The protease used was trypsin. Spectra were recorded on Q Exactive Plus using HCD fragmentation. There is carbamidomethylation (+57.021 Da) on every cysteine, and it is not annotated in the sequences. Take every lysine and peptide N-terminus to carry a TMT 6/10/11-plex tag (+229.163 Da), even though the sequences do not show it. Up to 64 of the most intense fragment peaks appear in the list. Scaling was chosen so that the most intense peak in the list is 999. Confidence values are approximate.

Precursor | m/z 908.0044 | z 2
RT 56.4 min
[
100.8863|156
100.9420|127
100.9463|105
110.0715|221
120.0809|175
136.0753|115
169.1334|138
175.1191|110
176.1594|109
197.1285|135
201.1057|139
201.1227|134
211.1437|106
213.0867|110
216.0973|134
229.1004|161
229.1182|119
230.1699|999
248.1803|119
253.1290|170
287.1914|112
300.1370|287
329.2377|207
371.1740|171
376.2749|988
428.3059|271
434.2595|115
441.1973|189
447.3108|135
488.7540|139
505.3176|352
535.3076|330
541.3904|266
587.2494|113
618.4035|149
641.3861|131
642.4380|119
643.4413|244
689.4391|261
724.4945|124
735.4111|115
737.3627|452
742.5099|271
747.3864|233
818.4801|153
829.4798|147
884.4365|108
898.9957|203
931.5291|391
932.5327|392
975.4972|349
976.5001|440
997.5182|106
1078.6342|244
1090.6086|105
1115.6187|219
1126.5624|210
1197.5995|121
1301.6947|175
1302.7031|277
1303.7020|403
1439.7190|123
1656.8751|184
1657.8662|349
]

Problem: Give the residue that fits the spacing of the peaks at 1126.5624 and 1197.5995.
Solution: The residue mass of alanine (A) is 71.0371, which matches the gap of 71.0371.

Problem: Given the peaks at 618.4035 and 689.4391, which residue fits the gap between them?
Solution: The interval measures 71.0356 and matches alanine (A), residue mass 71.0371.

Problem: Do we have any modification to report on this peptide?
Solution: No, none to report.

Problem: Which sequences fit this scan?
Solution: GFSTDFLEALEK (near certain)

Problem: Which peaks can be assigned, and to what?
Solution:
m/z 120.0809: imm F
m/z 230.1699: whole tag
m/z 287.1914: b1
m/z 376.2749: y1
m/z 434.2595: b2
m/z 505.3176: y2
m/z 618.4035: y3
m/z 689.4391: y4
m/z 737.3627: b5
m/z 818.4801: y5
m/z 884.4365: b6
m/z 898.9957: precursor-H2O++
m/z 997.5182: b7
m/z 1078.6342: y7
m/z 1126.5624: b8
m/z 1197.5995: b9
m/z 1439.7190: b11
Looks chimeric with: ASFPDLDLSQIPMAAPVTEEK/3 at m/z 906.49, with b3 535.3076, y4 735.4111, b5 747.3864, y6 931.5291, b7 975.4972, y10 1301.6947